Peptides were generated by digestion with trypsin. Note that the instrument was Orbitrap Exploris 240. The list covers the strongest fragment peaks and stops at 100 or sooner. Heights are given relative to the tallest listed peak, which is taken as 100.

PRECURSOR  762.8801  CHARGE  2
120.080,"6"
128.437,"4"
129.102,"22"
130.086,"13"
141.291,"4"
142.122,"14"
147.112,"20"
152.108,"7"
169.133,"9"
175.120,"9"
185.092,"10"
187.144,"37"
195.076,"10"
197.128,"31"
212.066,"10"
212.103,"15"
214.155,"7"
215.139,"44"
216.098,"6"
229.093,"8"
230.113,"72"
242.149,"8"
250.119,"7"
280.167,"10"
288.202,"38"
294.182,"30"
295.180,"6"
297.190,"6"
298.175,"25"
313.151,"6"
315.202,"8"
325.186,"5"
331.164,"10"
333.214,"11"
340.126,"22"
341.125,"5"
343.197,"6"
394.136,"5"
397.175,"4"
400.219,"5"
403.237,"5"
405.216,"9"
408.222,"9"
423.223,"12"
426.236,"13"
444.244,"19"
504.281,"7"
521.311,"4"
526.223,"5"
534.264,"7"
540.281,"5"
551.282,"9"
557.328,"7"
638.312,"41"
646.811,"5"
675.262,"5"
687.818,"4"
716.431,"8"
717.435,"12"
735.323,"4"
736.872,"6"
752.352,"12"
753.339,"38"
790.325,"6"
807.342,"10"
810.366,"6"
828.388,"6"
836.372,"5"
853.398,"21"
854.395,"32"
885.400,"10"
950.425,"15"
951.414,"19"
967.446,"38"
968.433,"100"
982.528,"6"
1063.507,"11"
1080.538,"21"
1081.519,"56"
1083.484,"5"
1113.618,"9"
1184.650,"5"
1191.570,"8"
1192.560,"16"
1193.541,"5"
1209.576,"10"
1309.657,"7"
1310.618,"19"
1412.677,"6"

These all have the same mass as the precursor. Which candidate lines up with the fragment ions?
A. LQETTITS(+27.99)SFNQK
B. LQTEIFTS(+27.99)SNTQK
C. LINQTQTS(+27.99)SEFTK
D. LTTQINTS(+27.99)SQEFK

D fits best.

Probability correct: 0.85
Peak assignments:
immonium F	120.080
y1-H2O	129.102
y1-NH3	130.086
y1	147.112
a2	187.144
b2-H2O	197.128
int(TQ-H2O)	212.103
int(QI-CO)	214.155
b2	215.139
int(NT)	216.098
int(TQ)	230.113
int(QI)	242.149
y2	294.182
b3-H2O	298.175
int(TQI-H2O)	325.186
int(TQI)	343.197
y3-H2O	405.216
y3	423.223
b4-H2O	426.236
b4	444.244
y4	551.282
b5	557.328
y5	638.312
y11-H2O^2	646.811
y6-H2O	735.323
y6	753.339
y7-H2O	836.372
y7	854.395
y8-H2O	950.425
y8-NH3	951.414
y8	968.433
y9-H2O	1063.507
y9	1081.519
y10-H2O	1191.570
y10-NH3	1192.560
y10	1209.576
y11	1310.618